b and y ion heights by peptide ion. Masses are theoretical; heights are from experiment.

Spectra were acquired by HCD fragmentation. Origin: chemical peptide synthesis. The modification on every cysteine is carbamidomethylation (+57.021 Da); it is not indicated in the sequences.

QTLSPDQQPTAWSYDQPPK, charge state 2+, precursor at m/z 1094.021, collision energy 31
147.113=83 = y1
230.114=308 = b2
244.166=180 = y2
341.218=940 = y3
343.198=179 = b3
430.230=208 = b4
469.277=227 = y4
546.261=14 = y9^2
584.304=20 = y5
642.309=19 = b6
645.312=65 = y11^2
709.341=7 = y12^2
747.367=78 = y6
770.368=54 = b7
773.370=20 = y13^2
834.399=323 = y7
879.410=326 = y15^2
898.427=61 = b8
922.926=92 = y16^2
979.468=16 = y17^2
995.479=24 = b9
1020.479=286 = y8
1091.516=136 = y9
1167.564=16 = b11
1192.563=25 = y10
1289.616=999 = y11
1353.643=21 = b12
1417.675=135 = y12
1660.760=18 = y14
1757.813=207 = y15
1844.845=32 = y16
1846.824=50 = b16

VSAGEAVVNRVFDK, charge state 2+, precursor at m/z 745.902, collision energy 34
147.113=649 = y1
187.108=257 = b2
258.145=214 = b3
262.140=334 = y2
315.166=160 = b4
409.208=227 = y3
444.209=178 = b5
492.267=127 = b10^2
508.277=117 = y4
515.246=234 = b6
524.301=164 = y9^2
614.314=72 = b7
617.333=199 = y11^2
652.852=301 = y12^2
664.378=79 = y5
696.367=395 = y13^2
778.421=492 = y6
877.489=999 = y7
976.557=726 = y8
983.527=190 = b10
1047.595=896 = y9
1082.595=102 = b11
1176.637=218 = y10
1229.664=266 = b12
1233.659=377 = y11
1304.696=352 = y12
1344.691=164 = b13
1391.728=188 = y13

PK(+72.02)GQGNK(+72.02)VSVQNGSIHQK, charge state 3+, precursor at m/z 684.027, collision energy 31
138.089=21 = y2^2
147.113=233 = y1
298.176=140 = b2
355.198=110 = b3
412.230=202 = y3
427.722=999 = b7^2
456.238=13 = y8^2
477.256=53 = b8^2
483.256=193 = b4
505.773=35 = y9^2
525.314=122 = y4
549.289=230 = y10^2
612.346=150 = y5
654.321=413 = b6
669.368=194 = y6
783.411=320 = y7
784.413=218 = y14^2
854.437=319 = b7
911.469=137 = y8
952.485=61 = b17^2
953.505=70 = b8
1010.538=34 = y9
1040.537=41 = b9
1097.570=315 = y10
1139.605=60 = b10
1196.638=63 = y11
1396.754=71 = y12

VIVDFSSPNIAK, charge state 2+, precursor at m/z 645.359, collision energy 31
147.113=133 = y1
213.160=999 = b2
218.150=132 = y2
312.228=93 = b3
331.234=32 = y3
427.255=59 = b4
445.277=27 = y4
539.282=23 = y10^2
542.330=331 = y5
574.324=22 = b5
629.362=165 = y6
661.356=5 = b6
716.394=376 = y7
845.440=10 = b8
863.462=256 = y8
978.489=593 = y9
1077.557=638 = y10
1190.642=31 = y11

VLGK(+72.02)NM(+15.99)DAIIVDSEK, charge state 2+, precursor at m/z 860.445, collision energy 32
147.113=931 = y1
213.160=469 = b2
270.181=164 = b3
276.155=102 = y2
363.187=685 = y3
470.297=107 = b4
478.214=944 = y4
572.308=215 = b10^2
577.283=999 = y5
584.340=214 = b5
625.800=55 = y11^2
679.355=63 = b12^2
690.367=951 = y6
722.871=77 = b13^2
731.376=185 = b6
754.369=244 = y13^2
803.451=735 = y7
810.911=120 = y14^2
874.488=384 = y8
917.440=203 = b8
989.515=235 = y9
1136.550=384 = y10
1143.608=63 = b10
1242.676=20 = b11
1250.593=450 = y11
1357.703=25 = b12
1444.735=53 = b13
1507.731=185 = y13
1620.815=114 = y14

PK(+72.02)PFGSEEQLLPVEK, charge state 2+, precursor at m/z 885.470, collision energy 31
147.113=109 = y1
276.155=195 = y2
298.176=999 = b2
472.277=561 = y4
472.722=16 = b8^2
542.297=68 = b4
585.361=90 = y5
593.293=5 = b10^2
686.351=22 = b6
698.445=47 = y6
736.885=94 = y13^2
747.896=15 = b13^2
812.417=21 = b14^2
815.393=11 = b7
826.503=4 = y7
836.943=62 = y14^2
955.546=12 = y8
1072.495=132 = b9
1084.589=21 = y9
1171.620=17 = y10
1185.579=15 = b10
1228.642=49 = y11
1298.663=73 = b11
1375.710=47 = y12
1395.715=4 = b12
1472.763=237 = y13
1494.784=3 = b13

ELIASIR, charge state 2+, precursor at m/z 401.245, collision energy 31
175.119=225 = y1
223.640=8 = y4^2
243.134=169 = b2
280.182=71 = y5^2
288.203=94 = y2
336.724=3 = y6^2
356.218=14 = b3
375.235=645 = y3
427.255=1 = b4
446.272=999 = y4
559.356=713 = y5
672.440=19 = y6

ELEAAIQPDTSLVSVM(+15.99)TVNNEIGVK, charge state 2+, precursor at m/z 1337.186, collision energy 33
372.177=378 = b3
514.251=999 = b5
755.393=389 = b7
872.484=394 = y8
1120.567=349 = y10
1306.667=389 = y12
1918.979=440 = y18

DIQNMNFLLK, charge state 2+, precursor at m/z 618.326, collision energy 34
147.113=803 = y1
229.118=645 = b2
260.197=653 = y2
357.177=206 = b3
373.281=441 = y3
520.349=371 = y4
634.392=492 = y5
765.433=596 = y6
879.476=999 = y7
1007.534=500 = y8

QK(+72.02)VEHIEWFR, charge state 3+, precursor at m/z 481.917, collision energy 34
175.119=545 = y1
322.187=164 = y2
444.230=524 = y6^2
508.267=566 = y3
508.751=137 = y7^2
558.285=72 = y8^2
637.309=999 = y4
658.343=94 = y9^2
750.393=793 = y5
887.452=141 = y6
1016.495=53 = y7

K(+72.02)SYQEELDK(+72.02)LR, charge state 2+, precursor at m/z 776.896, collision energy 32
175.119=999 = y1
288.155=308 = b2
288.203=125 = y2
419.185=96 = b6^2
451.219=264 = b3
488.319=221 = y3
579.277=85 = b4
603.346=191 = y4
633.298=46 = b9^2
633.322=35 = y9^2
708.320=21 = b5
716.430=94 = y5
845.473=134 = y6
974.515=235 = y7
1102.574=223 = y8
1265.637=243 = y9
1352.669=99 = y10

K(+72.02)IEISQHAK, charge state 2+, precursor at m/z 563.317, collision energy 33
147.113=35 = y1
218.150=67 = y2
314.207=204 = b2
342.195=3 = y6^2
355.209=173 = y3
443.250=194 = b3
454.745=21 = b7^2
463.259=10 = y8^2
483.267=37 = y4
490.264=11 = b8^2
556.334=19 = b4
570.299=271 = y5
683.383=249 = y6
771.425=9 = b6
812.426=999 = y7
908.484=23 = b7
925.510=239 = y8
979.521=14 = b8

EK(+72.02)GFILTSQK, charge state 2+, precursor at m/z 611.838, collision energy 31
147.113=246 = y1
275.171=125 = y2
330.166=233 = b2
362.203=345 = y3
387.187=111 = b3
463.251=557 = y4
534.256=49 = b4
547.316=67 = y9^2
576.335=605 = y5
647.340=24 = b5
689.419=469 = y6
760.424=18 = b6
836.488=176 = y7
893.509=999 = y8
1093.625=3 = y9